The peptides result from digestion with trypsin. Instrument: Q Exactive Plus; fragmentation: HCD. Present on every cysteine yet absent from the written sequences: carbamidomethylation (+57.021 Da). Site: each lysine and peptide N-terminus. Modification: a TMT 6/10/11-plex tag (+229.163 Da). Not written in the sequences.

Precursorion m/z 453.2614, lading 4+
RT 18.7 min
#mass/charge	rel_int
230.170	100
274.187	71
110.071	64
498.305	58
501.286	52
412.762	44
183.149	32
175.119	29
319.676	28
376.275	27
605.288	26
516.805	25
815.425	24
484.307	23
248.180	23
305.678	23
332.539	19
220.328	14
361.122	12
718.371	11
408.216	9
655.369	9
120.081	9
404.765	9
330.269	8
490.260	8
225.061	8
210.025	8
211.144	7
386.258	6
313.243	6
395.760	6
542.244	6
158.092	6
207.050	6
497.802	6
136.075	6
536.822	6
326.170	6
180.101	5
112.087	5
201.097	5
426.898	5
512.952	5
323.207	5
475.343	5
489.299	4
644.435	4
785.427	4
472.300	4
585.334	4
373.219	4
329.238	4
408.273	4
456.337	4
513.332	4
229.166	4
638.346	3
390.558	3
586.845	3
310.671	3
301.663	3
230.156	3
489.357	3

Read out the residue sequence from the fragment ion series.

Precursor: m/z 453.2614; charge: 4+; neutral mass: 1809.016 Da.

y ladder from the C-terminus, baseline water + proton = 19.018:
y1 175.119: +156.101 = R
y2 274.187: +99.068 = V
y4 490.260: +216.073 = a mass that would fit D + T, or E + S
y5 605.288: +115.028 = D
y6 718.371: +113.083 = L/I
y7 815.425: +97.054 = P
Intact peptide (MH+) less the final y ion: 994.60 = a gap (residues unknown)

b ladder as read from the N-terminus, with a proton (1.007) as the base:
b1 329.238: +328.231 = V with the terminal +229.16
b2 386.258: +57.020 = G
b3 501.286: +115.028 = D
b4 638.346: +137.060 = H

Joining the ladders at b 638.346 and y 815.425: 357.26 = K(+229.16)

Putting the steps together: VGDHKPLD<gap 216.073>VR. This is not a full sequence. L is written for L/I.

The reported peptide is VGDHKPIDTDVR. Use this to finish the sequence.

TD weighs 216.075, for the gap of 216.073.
Total: 1809.015 Da calculated, 1809.016 Da from the precursor.

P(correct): 0.99
Annotation:
* 110.071 = H immonium
* 112.087 = R-17 immonium
* 158.092 = y1-17
* 175.119 = y1
* 183.149 = internal PI-28
* 211.144 = internal PI
* 230.170 = tag ion
* 274.187 = y2
* 310.671 = b4-18^2+
* 319.676 = b4^2+
* 326.170 = internal PID
* 329.238 = b1
* 332.539 = b5^3+
* 386.258 = b2
* 408.216 = y7^2+
* 489.299 = b5-18^2+
* 490.260 = y4
* 498.305 = b5^2+
* 501.286 = b3
* 512.952 = b10^3+
* 542.244 = internal PIDTD
* 586.845 = y8^2+
* 605.288 = y5
* 638.346 = b4
* 655.369 = y9^2+
* 718.371 = y6
* 815.425 = y7